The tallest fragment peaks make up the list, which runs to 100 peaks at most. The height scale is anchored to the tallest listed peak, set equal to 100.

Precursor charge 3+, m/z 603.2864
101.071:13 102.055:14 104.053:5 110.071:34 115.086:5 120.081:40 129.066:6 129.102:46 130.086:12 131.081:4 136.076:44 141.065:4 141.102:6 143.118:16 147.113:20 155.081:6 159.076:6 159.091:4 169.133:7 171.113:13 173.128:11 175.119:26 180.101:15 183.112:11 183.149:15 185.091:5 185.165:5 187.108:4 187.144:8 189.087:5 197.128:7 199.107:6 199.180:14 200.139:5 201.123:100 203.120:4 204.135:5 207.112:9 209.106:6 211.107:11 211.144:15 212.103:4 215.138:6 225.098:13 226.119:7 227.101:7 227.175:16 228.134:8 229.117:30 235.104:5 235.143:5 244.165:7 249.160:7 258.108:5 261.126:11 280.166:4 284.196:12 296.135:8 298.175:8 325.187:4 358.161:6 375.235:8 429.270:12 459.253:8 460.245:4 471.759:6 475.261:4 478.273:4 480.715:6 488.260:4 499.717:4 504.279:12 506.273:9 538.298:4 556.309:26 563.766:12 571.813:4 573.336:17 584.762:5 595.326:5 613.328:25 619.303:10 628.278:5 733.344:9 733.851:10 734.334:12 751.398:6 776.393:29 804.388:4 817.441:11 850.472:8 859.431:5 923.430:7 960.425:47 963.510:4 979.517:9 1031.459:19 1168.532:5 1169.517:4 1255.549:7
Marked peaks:
m/z 175.12: y1
m/z 375.24: y3
m/z 504.28: y4
m/z 619.30: y5
m/z 734.33: y6
m/z 960.43: y8
m/z 480.72: y8^2
m/z 1031.46: y9
m/z 1168.53: y10
m/z 584.76: y10^2
m/z 1255.55: y11
m/z 628.28: y11^2
m/z 733.34: y13^2
m/z 229.12: b2
m/z 211.11: b2-18
m/z 201.12: a2
m/z 280.17: PLS-18 internal
m/z 296.14: SHA internal
m/z 298.18: PLS internal
m/z 325.19: LNP internal
m/z 506.27: PLSHA internal
m/z 102.06: imm E
m/z 110.07: imm H
m/z 733.85: y13^2 iso1
Possible identities:
  DLNPLSHAPEDDESLR (prob. 0.99)
Share of listed intensity explained: 35%
Protein match: ATP-dependent RNA helicase DHX8 (pea, A1Z9L3)
Species: Drosophila melanogaster
Observed mass: 1806.837 Da
Order taken from the database: D1-L2, P4-L5, P9-E10, S14-L15

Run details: Taxonomy: Drosophila melanogaster. enzyme=trypsin. MS instrument: Q Exactive | fragmentation: HCD.